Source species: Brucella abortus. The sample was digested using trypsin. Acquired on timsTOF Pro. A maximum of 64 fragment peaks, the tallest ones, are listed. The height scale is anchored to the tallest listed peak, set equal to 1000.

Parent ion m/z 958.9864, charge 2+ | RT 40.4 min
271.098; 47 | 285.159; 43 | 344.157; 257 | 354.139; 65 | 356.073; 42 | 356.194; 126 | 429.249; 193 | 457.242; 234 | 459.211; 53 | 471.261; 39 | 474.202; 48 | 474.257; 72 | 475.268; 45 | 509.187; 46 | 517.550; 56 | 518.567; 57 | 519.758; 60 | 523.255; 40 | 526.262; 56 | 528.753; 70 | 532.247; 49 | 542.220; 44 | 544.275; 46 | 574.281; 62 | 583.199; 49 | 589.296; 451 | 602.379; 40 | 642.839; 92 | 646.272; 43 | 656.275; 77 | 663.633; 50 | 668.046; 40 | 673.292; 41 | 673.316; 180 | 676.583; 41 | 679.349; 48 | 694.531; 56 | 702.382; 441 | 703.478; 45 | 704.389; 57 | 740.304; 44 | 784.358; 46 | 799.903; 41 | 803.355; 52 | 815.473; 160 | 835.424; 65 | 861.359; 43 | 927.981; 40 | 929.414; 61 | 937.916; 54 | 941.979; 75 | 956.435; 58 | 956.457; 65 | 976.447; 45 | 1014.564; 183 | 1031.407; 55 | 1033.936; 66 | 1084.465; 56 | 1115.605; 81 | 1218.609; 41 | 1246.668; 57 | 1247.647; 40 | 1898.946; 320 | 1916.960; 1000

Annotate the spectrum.
344.157 -> b3, 356.194 -> int. QNI, 429.249 -> a4, 457.242 -> b4, 459.211 -> int. ISEE, 526.262 -> b5-18, 544.275 -> b5, 589.296 -> y5, 673.316 -> b6, 702.382 -> y6, 784.358 -> b7-18, 815.473 -> y7, 835.424 -> y15-18(2+), 956.435 -> b9-18, 1014.564 -> y9, 1115.605 -> y10, 1916.960 -> prec

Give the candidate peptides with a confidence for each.
  TQNISEETAQIIDAEVR [0.99]

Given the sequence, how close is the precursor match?
We calculate m/z 958.9816, so the error is +5.0 ppm.

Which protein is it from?
ATP-dependent zinc metalloprotease FtsH (ftsH, Q57BI9), residues 538 to 554.

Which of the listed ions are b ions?
b3, b4, b5 and b6.

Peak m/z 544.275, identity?
Assignment for m/z 544.275: b5, i.e. the first 5 residues (TQNIS), charge 1+.